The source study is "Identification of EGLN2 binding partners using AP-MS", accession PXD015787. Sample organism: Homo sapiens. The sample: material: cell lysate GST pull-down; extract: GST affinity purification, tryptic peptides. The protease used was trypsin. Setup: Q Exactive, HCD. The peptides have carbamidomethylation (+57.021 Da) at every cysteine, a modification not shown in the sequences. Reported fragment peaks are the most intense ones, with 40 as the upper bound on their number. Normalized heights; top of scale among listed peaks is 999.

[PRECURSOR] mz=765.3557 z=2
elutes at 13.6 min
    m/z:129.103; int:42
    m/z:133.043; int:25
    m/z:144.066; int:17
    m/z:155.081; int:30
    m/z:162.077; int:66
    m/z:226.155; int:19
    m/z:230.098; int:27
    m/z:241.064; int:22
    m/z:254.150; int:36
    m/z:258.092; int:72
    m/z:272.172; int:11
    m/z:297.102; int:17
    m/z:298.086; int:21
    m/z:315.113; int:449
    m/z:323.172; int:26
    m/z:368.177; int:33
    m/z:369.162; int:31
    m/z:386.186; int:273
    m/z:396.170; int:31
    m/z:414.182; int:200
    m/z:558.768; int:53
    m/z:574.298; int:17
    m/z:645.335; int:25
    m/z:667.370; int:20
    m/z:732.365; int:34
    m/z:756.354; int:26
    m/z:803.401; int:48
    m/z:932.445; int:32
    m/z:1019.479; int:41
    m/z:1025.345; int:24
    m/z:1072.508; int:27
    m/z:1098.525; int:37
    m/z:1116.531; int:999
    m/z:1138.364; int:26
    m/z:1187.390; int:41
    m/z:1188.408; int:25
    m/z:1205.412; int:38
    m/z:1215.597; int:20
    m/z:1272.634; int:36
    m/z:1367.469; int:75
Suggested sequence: CPGVPSEASAGSGTPR
Confidence in the match: confident
Mods: only the fixed ones | Elemental formula: C61H100N20O24S | Calculated monoisotopic mass: 1528.6940 Da | Error: +1.9 ppm | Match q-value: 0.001 | Taxon: Homo sapiens | Residues whose order the peaks leave open: C1-P2, G11-T14, P15-R16
Assigned peaks: 1116.531: y12; 315.113: b3; 386.186: a4; 414.182: b4; 258.092: b2; 558.768: y12 2+; 803.401: y9; 1019.479: y11; 1098.525: y12-H2O; 254.150: internal PGV; 1272.634: y14; 732.365: y8; 932.445: y10; 396.170: b4-H2O; 155.081: internal PG; 230.098: a2; 756.354: parent-H2O 2+; 133.043: a1; 645.335: y7; 1215.597: y13; 297.102: b3-H2O; 574.298: y6; 272.172: y2